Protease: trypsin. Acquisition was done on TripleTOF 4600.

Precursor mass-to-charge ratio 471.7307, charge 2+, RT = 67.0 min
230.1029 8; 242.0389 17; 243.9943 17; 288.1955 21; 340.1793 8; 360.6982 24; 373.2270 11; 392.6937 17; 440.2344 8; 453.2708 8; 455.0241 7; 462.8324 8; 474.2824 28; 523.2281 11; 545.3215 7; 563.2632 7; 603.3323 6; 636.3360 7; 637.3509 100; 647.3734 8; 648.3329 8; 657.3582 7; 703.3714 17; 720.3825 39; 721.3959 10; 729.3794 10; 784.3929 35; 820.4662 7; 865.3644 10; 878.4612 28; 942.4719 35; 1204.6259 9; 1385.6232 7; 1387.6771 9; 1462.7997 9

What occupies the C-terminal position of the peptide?
R, arginine.

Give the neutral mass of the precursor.
With 1.00728 as the proton mass, (m/z − 1.00728) × 2 = 941.447 Da.

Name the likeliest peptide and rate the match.
SAM[Oxidation]YWLR - good, 95%

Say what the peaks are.
ion	m/z
y3	474.2824
y4	637.3509
y5	784.3929
y5²⁺	392.6937
y5-CH4SO	720.3825

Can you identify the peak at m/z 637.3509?
Assignment for m/z 637.3509: y4, i.e. the last 4 residues (YWLR), charge 1+.

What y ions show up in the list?
y3, y4 and y5.

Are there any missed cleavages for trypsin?
Missed cleavages: none.